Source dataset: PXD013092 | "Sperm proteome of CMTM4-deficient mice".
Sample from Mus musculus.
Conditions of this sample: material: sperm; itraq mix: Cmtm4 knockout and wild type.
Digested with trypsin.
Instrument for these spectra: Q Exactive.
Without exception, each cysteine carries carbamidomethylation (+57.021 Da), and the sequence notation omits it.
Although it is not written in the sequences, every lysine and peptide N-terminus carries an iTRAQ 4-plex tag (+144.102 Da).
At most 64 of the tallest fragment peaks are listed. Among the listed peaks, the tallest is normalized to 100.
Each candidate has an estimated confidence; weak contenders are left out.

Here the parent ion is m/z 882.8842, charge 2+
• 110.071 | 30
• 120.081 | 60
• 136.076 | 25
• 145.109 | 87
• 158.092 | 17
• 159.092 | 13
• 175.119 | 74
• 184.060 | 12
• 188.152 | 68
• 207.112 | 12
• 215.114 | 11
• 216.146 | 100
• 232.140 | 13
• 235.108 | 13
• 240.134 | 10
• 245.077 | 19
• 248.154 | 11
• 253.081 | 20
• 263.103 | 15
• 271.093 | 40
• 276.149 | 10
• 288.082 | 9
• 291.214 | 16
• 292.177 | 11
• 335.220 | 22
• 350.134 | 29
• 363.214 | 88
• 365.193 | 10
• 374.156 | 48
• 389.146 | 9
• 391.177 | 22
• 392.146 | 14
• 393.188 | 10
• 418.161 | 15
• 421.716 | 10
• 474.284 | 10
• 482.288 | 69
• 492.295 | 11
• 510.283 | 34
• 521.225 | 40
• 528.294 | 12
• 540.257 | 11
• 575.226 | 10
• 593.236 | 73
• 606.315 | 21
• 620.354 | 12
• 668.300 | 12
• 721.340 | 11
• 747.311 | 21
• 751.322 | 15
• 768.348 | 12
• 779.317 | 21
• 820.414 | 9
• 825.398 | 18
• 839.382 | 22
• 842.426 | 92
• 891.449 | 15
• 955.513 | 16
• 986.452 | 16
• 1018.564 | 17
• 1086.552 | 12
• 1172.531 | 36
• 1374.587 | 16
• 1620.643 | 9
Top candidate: MDSDWFAQNYMGR - almost certain, 99%
Monoisotopic mass: 1763.7518 Da | Matched intensity: 35% | Cleavages seen: 8 of 12 | From protein: Trifunctional enzyme subunit beta, mitochondrial (Hadhb, Q99JY0) | Organism: Mus musculus | Observed mass: 1763.754 Da | Specificity: one end was not made by the enzyme
Annotated peaks: imm. F at 120.081, imm. Y at 136.076, cleaved tag at 145.109, y1-17 at 158.092, imm. W at 159.092, y1 at 175.119, y2-17 at 215.114, y2 at 232.140, a1 at 248.154, b1 at 276.149, int. SDW at 389.146, b2 at 391.177, b4-18 at 575.226, b4 at 593.236, y6-17 at 751.322, y6 at 768.348, b5 at 779.317, y7 at 839.382, y8 at 986.452, y9 at 1172.531, y11 at 1374.587